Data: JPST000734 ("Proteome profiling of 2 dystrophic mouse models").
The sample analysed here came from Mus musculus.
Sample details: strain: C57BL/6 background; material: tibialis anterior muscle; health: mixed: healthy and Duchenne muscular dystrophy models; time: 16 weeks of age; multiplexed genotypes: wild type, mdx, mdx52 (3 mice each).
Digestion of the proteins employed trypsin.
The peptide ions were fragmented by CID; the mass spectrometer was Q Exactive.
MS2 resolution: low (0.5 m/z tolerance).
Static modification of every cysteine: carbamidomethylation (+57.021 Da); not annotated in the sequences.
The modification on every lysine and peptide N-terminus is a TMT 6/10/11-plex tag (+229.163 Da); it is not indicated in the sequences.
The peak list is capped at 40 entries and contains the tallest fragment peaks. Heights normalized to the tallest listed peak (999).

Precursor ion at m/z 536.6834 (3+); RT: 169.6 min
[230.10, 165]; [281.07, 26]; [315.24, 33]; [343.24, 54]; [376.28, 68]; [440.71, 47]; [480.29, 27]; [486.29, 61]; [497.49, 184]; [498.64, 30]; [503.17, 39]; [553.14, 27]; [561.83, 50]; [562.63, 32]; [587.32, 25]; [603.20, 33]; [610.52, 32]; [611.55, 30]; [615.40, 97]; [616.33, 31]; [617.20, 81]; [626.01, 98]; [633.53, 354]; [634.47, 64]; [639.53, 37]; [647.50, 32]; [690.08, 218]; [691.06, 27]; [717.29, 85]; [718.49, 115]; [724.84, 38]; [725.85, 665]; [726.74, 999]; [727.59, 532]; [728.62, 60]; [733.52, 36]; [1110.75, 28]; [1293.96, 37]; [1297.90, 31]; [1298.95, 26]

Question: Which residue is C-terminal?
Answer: Lysine, K.

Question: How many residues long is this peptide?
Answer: 7 residues.

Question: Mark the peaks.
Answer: a1 315.24, b1 343.24, y1 376.28, y3++ 440.71, b2 486.29, y4++ 497.49, y5++ 561.83, a3 587.32, b3 615.40, b3 isotope 616.33, b6++ 617.20, y6++ 633.53, y2 733.52

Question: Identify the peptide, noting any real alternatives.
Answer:
1. IE(+14.02)EIFKK	very likely, 90%

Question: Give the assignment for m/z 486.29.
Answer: m/z 486.29 is labelled b2, which refers to the first 2 residues (IE), charge 1+.